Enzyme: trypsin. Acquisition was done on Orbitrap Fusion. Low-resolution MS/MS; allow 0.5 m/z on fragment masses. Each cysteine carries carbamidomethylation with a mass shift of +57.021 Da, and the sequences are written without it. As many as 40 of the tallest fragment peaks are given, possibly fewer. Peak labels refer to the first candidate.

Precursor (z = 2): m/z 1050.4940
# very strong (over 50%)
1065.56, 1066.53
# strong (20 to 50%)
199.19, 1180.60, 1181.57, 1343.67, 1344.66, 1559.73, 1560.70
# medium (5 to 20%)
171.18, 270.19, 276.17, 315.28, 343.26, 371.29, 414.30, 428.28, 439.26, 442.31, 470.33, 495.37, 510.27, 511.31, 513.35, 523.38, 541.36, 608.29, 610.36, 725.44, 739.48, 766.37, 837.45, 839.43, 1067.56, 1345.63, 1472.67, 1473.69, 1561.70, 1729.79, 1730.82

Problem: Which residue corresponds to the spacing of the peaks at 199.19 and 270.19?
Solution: The gap equals 71.00 and corresponds to alanine (A), which has a residue mass of 71.04.

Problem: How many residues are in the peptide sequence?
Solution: The peptide has 19 residues.

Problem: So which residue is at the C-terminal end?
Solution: Lysine, symbol K.

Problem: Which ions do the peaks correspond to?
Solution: 276.17 = y2+ +EK, 439.26 = y3+ +Y, 510.27 = y4+ +A, 725.44 = y6+ +SQ, 839.43 = y7+ +N, 1065.56 = y9+ +PE, 1180.60 = y10+ +D, 1343.67 = y11+ +Y, 1472.67 = y12+ +E, 1559.73 = y13+ +S, 1729.79 = y15+ +GL, 199.19 = b2+ +VV, 270.19 = b3+ +A, 371.29 = b4+ +T, 428.28 = b5+ +G, 541.36 = b6+ +L, 523.38 = b6-H2O+, 610.36 = b7-H2O+, 739.48 = b8-H2O+, 171.18 = a2+, 343.26 = a4+, 513.35 = a6+, 1066.53 = y9+ iso1, 1181.57 = y10+ iso1, 1344.66 = y11+ iso1, 1560.70 = y13+ iso1

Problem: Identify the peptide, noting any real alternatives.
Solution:
1. VVATGLSEYDPENSQAYEK: 0.99

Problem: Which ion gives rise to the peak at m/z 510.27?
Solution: It is y4+ at m/z 510.27: the last 4 residues (AYEK), charge 1+.